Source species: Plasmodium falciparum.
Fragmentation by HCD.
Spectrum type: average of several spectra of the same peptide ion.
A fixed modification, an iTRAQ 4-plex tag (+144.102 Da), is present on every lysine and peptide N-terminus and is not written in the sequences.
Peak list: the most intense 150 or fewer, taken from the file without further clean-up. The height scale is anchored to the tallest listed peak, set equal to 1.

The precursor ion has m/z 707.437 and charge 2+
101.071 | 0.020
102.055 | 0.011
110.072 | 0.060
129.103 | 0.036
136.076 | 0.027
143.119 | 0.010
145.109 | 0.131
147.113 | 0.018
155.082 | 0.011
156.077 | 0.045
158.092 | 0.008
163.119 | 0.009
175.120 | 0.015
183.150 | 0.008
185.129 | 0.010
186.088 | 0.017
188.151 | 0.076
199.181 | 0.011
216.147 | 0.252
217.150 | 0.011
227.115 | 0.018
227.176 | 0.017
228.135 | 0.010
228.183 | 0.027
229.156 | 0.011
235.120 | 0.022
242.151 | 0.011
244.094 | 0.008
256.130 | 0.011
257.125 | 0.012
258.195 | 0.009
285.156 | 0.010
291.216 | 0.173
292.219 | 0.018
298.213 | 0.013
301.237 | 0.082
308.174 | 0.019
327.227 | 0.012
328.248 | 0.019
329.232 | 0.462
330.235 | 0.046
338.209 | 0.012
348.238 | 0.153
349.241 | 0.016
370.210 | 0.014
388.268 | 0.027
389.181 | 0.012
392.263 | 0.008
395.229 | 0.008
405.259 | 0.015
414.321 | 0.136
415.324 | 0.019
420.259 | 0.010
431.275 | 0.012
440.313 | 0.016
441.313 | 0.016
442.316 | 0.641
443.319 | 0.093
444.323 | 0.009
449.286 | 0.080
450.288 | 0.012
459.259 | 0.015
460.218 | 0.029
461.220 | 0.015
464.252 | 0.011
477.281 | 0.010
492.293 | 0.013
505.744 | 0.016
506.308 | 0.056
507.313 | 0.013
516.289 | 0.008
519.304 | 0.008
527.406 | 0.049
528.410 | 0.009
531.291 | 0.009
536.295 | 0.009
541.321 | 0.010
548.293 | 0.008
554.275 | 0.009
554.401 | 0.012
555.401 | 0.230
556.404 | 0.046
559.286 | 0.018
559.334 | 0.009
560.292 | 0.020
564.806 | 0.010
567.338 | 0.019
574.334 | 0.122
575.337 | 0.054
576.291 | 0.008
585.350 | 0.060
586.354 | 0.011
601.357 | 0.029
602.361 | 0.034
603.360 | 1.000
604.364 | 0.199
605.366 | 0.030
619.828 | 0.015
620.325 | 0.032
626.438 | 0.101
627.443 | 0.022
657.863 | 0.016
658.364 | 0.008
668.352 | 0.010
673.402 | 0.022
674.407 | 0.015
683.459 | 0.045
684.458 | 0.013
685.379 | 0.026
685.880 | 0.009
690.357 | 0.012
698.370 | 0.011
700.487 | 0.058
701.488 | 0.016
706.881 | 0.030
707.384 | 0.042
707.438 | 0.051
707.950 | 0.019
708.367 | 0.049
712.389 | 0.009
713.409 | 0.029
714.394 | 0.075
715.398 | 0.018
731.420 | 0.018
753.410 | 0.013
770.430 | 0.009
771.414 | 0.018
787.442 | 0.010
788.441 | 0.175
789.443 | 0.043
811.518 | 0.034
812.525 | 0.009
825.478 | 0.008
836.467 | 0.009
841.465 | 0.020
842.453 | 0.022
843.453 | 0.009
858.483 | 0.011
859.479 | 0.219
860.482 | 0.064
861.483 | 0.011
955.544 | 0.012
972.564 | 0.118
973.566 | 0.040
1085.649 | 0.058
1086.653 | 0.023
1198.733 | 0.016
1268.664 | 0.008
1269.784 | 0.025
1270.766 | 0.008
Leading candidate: AILLAGQPGTGK
ID confidence: very strong, 99%
Modified residues: only the fixed ones
Formula: C58[13C]6H112N16[15N]2O17
Matched intensity: 79%
Fragment ions:
y5	603.360
b3	442.316
b2	329.232
b1	216.147
b4	555.401
y8	859.479
y5 isotope	604.364
y7	788.441
y1	291.216
y2	348.238
a3	414.321
tag ion	145.109
y9	972.564
b5	626.438
b3 isotope	443.319
a2	301.237
y3	449.286
a1	188.151
y6-NH3	714.394
y8 isotope	860.482
y5-H2O	585.350
y10	1085.649
y4	506.308
p++	707.438
a4	527.406
b2 isotope	330.235
b4 isotope	556.404
b6	683.459
y7 isotope	789.443
y9 isotope	973.566
b7	811.518
y5 2nd isotope	605.366
y6-H2O	713.409
y10 isotope	1086.653
y8-NH3	842.453
b5 isotope	627.443
y8-H2O	841.465
imm Q	101.071
p++ isotope	707.950
a3 isotope	415.324
y1 isotope	292.219
y6-NH3 isotope	715.398
y6	731.420
y7-NH3	771.414
int. IL	227.176
int. GQ	186.088
y11	1198.733
y2 isotope	349.241
int. LAGQ	370.210
b6 isotope	684.458
int. LLA	298.213
y4 isotope	507.313
y3 isotope	450.288
y9-NH3	955.544
y3-H2O	431.275
int. AGQ	257.125
b1 isotope	217.150
int. PGT	256.130
int. LAG	242.151
int. IL-CO	199.181
y5-H2O isotope	586.354
int. PG	155.082
y8 2nd isotope	861.483
int. LA	185.129
a4 isotope	528.410
b3 2nd isotope	444.323
y8-NH3 isotope	843.453
b7 isotope	812.525
y7-H2O	770.430
int. GQ-CO	158.092